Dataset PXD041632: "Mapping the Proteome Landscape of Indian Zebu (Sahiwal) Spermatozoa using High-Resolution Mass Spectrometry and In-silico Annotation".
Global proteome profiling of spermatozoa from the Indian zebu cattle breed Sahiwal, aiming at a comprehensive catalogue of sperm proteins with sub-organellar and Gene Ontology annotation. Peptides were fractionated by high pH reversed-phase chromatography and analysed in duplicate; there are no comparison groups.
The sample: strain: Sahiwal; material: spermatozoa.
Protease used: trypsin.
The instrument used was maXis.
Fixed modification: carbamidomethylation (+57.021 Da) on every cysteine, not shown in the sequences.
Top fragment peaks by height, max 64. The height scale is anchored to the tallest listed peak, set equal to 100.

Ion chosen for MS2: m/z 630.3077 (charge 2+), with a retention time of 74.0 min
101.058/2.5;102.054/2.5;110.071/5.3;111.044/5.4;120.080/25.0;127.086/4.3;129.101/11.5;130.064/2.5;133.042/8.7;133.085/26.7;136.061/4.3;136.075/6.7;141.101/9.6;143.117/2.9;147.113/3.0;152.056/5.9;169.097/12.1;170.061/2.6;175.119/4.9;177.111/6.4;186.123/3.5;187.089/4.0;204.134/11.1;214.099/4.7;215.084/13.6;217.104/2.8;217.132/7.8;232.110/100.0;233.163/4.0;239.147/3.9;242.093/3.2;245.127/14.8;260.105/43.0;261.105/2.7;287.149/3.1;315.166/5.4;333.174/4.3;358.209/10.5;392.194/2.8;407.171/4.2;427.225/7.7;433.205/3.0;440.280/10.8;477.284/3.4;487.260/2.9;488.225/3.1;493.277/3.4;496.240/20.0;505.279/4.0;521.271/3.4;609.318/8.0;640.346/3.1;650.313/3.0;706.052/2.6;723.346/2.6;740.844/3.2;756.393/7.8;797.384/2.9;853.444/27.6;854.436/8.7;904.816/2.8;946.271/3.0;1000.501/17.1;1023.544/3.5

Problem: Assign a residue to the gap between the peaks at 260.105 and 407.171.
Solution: Taking the difference yields 147.066, in agreement with phenylalanine (F), residue mass 147.068.

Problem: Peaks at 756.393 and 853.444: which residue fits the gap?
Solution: The separation is 97.051, consistent with proline (P) at residue mass 97.053.

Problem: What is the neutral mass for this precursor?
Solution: By the relation M = (m/z − 1.00728) × 2, M is 1258.601 Da.

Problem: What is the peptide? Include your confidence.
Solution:
- CVFPFIYEGK (confident)

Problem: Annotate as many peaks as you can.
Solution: immonium E 102.054 | immonium F 120.080 | y1-H2O 129.101 | a1 133.042 | immonium Y 136.075 | y1 147.113 | y2-H2O 186.123 | y2 204.134 | internal-FP-CO 217.132 | a2 232.110 | b2-H2O 242.093 | internal-FP 245.127 | b2 260.105 | y3-H2O 315.166 | y3 333.174 | internal-PFI 358.209 | internal-FPF 392.194 | b3 407.171 | y7^2+ 427.225 | y4 496.240 | internal-FPFI 505.279 | internal-PFIY 521.271 | y5 609.318 | internal-PFIYE 650.313 | y6 756.393 | y7 853.444 | y8 1000.501

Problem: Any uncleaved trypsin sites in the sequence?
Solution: No missed sites.